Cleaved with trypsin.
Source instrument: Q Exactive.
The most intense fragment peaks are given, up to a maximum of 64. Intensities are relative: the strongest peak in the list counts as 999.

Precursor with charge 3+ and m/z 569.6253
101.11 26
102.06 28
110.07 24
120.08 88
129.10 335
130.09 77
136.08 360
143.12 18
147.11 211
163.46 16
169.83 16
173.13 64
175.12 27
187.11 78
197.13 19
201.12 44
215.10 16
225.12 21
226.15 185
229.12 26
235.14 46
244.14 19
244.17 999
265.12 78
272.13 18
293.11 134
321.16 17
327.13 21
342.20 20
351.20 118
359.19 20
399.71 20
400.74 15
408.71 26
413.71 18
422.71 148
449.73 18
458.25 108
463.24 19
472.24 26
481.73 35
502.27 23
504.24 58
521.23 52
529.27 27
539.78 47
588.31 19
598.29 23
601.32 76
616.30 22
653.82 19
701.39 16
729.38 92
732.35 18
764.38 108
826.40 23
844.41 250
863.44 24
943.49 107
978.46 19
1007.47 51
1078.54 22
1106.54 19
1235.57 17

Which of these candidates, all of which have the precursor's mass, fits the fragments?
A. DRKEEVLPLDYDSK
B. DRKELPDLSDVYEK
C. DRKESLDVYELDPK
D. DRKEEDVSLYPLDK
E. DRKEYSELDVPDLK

C

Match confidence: confident
Identified fragments: 147.11: y1 | 244.17: y2 | 359.19: y3 | 601.32: y5 | 764.38: y6 | 863.44: y7 | 978.46: y8 | 272.13: b2 | 529.27: b4 | 616.30: b5 | 729.38: b6 | 844.41: b7 | 422.71: b7^2 | 943.49: b8 | 472.24: b8^2 | 1106.54: b9 | 1235.57: b10 | 732.35: b12^2 | 129.10: y1-18 | 130.09: y1-17 | 226.15: y2-18 | 598.29: b5-18 | 826.40: b7-18 | 413.71: b7-18^2 | 463.24: b8-18^2 | 244.14: a2 | 588.31: a5 | 701.39: a6 | 1078.54: a9 | 173.13: int(SL-28) | 187.11: int(DV-28) | 201.12: int(SL) | 215.10: int(DV) | 229.12: int(LD) | 265.12: int(YE-28) | 293.11: int(YE) | 521.23: int(YELD) | 101.11: Imm-K | 102.06: Imm-E | 136.08: Imm-Y